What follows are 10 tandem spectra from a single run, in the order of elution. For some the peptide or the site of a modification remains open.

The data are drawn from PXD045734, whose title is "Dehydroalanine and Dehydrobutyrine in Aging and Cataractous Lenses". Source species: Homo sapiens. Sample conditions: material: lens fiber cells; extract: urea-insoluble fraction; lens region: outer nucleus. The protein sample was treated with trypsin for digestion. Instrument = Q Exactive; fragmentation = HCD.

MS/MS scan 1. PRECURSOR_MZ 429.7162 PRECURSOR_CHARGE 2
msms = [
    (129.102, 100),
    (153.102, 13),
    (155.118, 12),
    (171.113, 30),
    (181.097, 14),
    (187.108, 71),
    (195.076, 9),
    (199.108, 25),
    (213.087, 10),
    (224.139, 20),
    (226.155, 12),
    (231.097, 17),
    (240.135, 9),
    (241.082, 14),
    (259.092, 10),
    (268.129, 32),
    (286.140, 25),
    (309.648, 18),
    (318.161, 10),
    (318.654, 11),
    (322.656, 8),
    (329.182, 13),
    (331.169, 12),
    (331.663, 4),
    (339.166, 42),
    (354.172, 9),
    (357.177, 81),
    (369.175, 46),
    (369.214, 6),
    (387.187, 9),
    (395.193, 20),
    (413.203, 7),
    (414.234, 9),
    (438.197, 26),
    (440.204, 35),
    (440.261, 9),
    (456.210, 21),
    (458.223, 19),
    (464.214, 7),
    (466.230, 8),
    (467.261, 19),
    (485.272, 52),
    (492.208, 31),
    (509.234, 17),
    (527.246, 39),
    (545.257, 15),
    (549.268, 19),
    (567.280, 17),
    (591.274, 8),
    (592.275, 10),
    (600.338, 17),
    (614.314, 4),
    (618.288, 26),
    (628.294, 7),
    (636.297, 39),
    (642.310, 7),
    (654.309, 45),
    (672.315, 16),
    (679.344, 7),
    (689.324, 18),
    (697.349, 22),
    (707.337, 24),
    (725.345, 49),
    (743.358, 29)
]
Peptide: EEKPTSAP
Confidence in the match: fairly high, 90%
Identified fragments:
187.11 → y2
600.34 → y6
259.09 → b2
387.19 → b3
672.32 → b6
743.36 → b7
357.18 → y4-18
241.08 → b2-18
369.18 → b3-18
466.23 → b4-18
567.28 → b5-18
654.31 → b6-18
725.35 → b7-18
231.10 → a2
268.13 → int(PTS-18)
286.14 → int(PTS)
414.23 → int(KPTS)

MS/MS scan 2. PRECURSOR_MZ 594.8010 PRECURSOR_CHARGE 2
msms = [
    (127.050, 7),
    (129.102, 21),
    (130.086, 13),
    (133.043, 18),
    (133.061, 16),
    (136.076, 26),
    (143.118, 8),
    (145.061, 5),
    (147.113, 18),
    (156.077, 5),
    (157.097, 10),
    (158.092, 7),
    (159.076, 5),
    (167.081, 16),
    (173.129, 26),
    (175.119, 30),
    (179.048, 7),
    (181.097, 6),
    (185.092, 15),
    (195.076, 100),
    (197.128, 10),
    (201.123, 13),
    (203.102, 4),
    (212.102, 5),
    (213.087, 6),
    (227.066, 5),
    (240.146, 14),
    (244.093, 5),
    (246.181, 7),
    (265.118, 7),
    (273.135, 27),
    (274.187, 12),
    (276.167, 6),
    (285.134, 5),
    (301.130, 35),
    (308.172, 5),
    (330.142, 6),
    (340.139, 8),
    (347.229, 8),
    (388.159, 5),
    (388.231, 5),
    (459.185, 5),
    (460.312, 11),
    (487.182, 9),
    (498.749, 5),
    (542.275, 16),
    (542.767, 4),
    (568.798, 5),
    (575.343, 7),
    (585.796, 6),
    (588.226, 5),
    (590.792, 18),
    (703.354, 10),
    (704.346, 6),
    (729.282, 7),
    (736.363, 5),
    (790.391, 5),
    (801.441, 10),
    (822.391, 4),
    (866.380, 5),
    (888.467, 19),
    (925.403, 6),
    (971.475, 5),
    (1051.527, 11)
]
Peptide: H(ox)FSPEDLTVK
Confidence in the match: low, 50%
Identified fragments:
147.11 → y1
246.18 → y2
347.23 → y3
460.31 → y4
575.34 → y5
801.44 → y7
888.47 → y8
301.13 → b2
388.16 → b3
729.28 → b6
129.10 → y1-18
130.09 → y1-17
925.40 → b8-18
273.14 → a2
585.80 → prec-18^2+

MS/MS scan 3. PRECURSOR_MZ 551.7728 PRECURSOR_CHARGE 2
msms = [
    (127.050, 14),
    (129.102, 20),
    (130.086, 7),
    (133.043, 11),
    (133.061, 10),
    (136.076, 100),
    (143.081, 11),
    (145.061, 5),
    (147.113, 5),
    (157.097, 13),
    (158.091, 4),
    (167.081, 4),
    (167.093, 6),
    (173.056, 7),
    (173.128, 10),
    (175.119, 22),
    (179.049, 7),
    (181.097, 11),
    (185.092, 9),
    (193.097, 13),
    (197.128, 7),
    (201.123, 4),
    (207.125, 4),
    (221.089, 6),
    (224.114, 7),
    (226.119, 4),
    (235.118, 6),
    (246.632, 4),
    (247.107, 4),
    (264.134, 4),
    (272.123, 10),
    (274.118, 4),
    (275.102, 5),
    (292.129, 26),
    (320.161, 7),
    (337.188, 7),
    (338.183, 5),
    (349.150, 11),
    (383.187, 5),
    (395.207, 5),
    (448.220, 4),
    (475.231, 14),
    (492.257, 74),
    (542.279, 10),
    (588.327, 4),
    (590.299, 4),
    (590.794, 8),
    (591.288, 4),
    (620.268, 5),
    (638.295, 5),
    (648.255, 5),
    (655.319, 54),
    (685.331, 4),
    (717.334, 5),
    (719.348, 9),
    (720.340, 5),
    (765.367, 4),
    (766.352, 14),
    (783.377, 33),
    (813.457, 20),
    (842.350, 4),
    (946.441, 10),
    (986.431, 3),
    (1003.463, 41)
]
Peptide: VGYQYPGYR
Confidence in the match: high, 99%
Identified fragments:
175.12 → y1
338.18 → y2
395.21 → y3
492.26 → y4
246.63 → y4^2+
655.32 → y5
783.38 → y6
946.44 → y7
1003.46 → y8
157.10 → b2
320.16 → b3
448.22 → b4
158.09 → y1-17
475.23 → y4-17
638.30 → y5-17
766.35 → y6-17
986.43 → y8-17
129.10 → a2
264.13 → int(YQ-28)
292.13 → int(YQ)
349.15 → int(GYQ)
136.08 → imm Y

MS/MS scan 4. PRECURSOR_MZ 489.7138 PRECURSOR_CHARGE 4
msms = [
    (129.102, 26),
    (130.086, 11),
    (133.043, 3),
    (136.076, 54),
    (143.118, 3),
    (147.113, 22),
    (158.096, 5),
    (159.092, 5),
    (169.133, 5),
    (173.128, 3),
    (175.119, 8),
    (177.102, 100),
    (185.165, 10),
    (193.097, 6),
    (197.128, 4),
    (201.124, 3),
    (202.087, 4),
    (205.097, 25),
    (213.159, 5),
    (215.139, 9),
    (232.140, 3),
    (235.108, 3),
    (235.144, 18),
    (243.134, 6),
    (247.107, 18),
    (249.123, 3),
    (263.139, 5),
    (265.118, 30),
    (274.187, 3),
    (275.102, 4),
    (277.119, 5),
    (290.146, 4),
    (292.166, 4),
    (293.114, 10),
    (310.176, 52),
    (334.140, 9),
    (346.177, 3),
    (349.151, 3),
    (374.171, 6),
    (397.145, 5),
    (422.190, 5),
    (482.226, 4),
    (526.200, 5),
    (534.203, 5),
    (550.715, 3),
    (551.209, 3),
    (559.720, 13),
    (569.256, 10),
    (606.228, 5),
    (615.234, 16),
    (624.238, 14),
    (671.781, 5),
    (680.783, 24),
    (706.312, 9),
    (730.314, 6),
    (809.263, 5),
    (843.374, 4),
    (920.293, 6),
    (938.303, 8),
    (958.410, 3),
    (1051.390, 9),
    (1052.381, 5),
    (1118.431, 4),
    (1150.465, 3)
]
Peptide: GFQ(deam)YVLEC(cam)DHHSGDYK
Confidence in the match: high, 98%
Identified fragments:
147.11 → y1
310.18 → y2
482.23 → y4
569.26 → y5
706.31 → y6
843.37 → y7
422.19 → y7^2+
958.41 → y8
1118.43 → y9
559.72 → y9^2+
624.24 → y10^2+
680.78 → y11^2+
730.31 → y12^2+
205.10 → b2
334.14 → b3
129.10 → y1-18
130.09 → y1-17
292.17 → y2-18
550.72 → y9-18^2+
551.21 → y9-17^2+
615.23 → y10-18^2+
671.78 → y11-18^2+
177.10 → a2
185.17 → int(VL-28)
213.16 → int(VL)
215.14 → int(LE-28)
235.14 → int(YV-28)
243.13 → int(LE)
249.12 → int(FQ(deam)-28)
263.14 → int(YV)
265.12 → int(Q(deam)Y-28)
277.12 → int(FQ(deam))
293.11 → int(Q(deam)Y)
397.15 → int(HSGD)
133.04 → imm C(cam)
136.08 → imm Y

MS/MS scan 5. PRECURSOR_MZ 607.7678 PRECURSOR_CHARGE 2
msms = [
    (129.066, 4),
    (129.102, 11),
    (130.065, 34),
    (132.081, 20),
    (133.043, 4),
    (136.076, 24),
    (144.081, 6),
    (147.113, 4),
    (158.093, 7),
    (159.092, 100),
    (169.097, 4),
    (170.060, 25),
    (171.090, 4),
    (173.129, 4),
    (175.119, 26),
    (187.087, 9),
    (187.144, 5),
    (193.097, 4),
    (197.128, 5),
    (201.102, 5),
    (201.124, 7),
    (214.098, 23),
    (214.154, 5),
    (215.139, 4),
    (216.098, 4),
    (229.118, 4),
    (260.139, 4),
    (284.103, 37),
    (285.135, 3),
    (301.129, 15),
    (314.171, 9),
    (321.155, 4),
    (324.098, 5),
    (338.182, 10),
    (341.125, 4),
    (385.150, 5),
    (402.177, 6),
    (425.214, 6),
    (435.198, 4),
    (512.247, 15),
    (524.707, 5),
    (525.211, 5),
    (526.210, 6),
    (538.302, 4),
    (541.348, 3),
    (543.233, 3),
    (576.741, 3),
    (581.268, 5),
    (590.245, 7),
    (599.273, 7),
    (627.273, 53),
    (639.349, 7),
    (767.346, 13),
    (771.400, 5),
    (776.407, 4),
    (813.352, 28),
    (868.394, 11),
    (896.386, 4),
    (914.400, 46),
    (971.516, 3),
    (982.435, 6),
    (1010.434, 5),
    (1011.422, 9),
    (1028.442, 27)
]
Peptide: WNTWS(fo)SSYR
Confidence in the match: fairly high, 90%
Identified fragments:
175.12 → y1
338.18 → y2
425.21 → y3
512.25 → y4
627.27 → y5
813.35 → y6
914.40 → y7
1028.44 → y8
301.13 → b2
402.18 → b3
158.09 → y1-17
321.16 → y2-17
896.39 → y7-18
1010.43 → y8-18
1011.42 → y8-17
284.10 → b2-17
385.15 → b3-17
216.10 → int(NT)
136.08 → imm Y
159.09 → imm W

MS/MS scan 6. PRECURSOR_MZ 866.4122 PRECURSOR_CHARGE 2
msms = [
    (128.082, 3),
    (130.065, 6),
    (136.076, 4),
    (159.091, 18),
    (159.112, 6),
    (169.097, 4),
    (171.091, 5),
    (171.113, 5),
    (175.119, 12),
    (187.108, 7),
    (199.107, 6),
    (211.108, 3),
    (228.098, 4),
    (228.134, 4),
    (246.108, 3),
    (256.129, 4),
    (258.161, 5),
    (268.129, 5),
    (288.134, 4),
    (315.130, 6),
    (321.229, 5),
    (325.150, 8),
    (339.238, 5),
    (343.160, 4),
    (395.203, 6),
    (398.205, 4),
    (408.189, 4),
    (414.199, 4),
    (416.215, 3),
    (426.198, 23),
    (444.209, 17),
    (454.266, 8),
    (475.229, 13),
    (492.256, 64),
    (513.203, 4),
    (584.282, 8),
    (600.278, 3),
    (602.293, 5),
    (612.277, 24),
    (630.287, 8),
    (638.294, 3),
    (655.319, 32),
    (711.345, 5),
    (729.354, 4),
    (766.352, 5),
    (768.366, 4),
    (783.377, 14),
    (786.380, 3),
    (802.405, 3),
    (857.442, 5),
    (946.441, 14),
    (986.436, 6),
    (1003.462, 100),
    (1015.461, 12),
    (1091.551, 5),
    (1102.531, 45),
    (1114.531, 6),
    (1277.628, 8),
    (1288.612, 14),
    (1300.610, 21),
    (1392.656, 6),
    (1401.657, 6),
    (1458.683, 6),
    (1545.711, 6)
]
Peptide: no confident match

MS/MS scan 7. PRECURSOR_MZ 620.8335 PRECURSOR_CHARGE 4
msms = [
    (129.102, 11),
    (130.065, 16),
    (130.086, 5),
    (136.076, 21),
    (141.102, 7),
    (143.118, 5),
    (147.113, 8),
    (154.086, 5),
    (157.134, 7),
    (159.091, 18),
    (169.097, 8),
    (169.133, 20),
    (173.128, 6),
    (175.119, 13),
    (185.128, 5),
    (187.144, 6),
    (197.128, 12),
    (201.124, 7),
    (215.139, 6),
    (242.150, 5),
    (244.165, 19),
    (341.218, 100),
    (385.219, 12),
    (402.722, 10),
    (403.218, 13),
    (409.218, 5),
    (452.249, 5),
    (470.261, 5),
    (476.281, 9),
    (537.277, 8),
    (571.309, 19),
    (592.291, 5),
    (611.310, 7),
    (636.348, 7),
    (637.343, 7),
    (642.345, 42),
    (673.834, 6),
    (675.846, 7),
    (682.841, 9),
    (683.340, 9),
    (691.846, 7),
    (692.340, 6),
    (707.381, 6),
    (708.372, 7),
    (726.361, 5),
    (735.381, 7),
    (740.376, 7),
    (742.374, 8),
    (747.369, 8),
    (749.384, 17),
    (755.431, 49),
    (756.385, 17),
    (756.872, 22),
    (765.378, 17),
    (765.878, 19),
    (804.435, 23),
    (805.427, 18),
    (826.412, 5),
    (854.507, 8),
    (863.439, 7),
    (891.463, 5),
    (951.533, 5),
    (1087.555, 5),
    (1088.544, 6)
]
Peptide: LRDKQW(diox)HLEGSFPVLATEPPK
Confidence in the match: medium, 75%
Identified fragments:
147.11 → y1
244.17 → y2
341.22 → y3
470.26 → y4
571.31 → y5
642.35 → y6
755.43 → y7
476.28 → y9^2+
385.22 → b3
691.85 → b11^2+
765.38 → b12^2+
863.44 → b14^2+
129.10 → y1-18
130.09 → y1-17
452.25 → y4-18
611.31 → b9-17^2+
682.84 → b11-18^2+
756.87 → b12-17^2+
157.13 → int(LA-28)
169.13 → int(PV-28)
185.13 → int(LA)
197.13 → int(PV)
159.09 → imm W
683.34 → b11-18^2+ isotope
765.88 → b12^2+ isotope

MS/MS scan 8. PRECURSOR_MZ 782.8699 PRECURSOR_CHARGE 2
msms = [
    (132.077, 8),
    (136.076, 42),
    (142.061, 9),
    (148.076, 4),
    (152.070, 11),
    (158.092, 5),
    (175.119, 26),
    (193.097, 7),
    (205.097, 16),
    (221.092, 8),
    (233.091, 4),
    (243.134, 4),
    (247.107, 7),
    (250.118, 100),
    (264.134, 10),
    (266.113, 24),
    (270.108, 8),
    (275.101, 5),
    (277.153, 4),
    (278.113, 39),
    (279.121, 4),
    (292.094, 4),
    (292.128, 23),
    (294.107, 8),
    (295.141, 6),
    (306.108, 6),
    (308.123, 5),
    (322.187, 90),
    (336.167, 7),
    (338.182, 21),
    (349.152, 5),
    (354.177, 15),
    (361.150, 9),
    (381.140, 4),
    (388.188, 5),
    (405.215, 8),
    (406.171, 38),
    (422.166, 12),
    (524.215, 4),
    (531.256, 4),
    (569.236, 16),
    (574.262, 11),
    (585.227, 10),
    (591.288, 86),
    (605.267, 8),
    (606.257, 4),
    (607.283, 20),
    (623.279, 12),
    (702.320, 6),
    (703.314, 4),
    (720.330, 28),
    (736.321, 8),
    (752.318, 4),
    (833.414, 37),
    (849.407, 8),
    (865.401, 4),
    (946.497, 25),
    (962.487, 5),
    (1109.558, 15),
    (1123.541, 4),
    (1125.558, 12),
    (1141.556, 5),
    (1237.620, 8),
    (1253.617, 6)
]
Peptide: (cam)-GYAGYFDLWPYR
Confidence in the match: low, 60%
Identified fragments:
175.12 → y1
338.18 → y2
278.11 → b2
349.15 → b3
406.17 → b4
569.24 → b5
158.09 → y1-17
1141.56 → y8-18
250.12 → a2
292.13 → int(YAG)
136.08 → imm Y

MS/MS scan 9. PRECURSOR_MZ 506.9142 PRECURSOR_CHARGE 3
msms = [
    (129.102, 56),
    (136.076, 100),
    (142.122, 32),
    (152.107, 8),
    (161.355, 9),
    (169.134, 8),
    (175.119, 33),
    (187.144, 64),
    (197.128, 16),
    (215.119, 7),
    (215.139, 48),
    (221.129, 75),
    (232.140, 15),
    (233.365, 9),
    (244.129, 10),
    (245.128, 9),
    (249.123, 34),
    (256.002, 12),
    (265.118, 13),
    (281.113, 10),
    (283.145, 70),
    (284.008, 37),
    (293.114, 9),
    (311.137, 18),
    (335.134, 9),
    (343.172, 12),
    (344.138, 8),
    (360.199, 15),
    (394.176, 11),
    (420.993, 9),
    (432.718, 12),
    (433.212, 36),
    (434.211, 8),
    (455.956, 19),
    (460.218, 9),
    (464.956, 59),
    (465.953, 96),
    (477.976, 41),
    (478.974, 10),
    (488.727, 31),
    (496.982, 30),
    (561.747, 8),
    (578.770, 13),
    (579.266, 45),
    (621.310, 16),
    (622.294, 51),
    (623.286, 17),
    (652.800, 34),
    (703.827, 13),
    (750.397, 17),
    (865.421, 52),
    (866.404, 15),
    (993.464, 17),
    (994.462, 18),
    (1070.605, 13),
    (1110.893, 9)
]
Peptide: ITFYEDKN(deam)FQGR
Confidence in the match: fairly high, 90%
Identified fragments:
175.12 → y1
232.14 → y2
360.20 → y3
622.29 → y5
750.40 → y6
865.42 → y7
433.21 → y7^2+
994.46 → y8
579.27 → y9^2+
652.80 → y10^2+
215.14 → b2
343.17 → y3-17
488.73 → y8-18^2+
197.13 → b2-18
187.14 → a2
221.13 → int(TF-28)
244.13 → int(DK)
249.12 → int(TF)
265.12 → int(YE-28)
283.15 → int(FY-28)
293.11 → int(YE)
311.14 → int(FY)
136.08 → imm Y

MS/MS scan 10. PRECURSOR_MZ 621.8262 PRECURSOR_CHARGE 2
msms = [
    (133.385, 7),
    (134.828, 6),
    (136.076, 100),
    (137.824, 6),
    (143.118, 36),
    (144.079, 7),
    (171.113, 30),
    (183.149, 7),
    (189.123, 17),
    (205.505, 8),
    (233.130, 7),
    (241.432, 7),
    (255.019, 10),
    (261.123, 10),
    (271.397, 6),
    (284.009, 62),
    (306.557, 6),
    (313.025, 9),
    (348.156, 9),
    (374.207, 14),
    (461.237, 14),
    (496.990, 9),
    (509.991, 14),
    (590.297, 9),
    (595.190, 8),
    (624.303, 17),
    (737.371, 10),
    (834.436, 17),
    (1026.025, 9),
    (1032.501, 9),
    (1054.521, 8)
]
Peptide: SPYLYPLYGLG
Confidence in the match: high, 99%
Identified fragments:
189.12 → y2
348.16 → b3
461.24 → b4
624.30 → b5
834.44 → b7
1054.52 → b9
171.11 → y2-18
374.21 → int(PYL)
136.08 → imm Y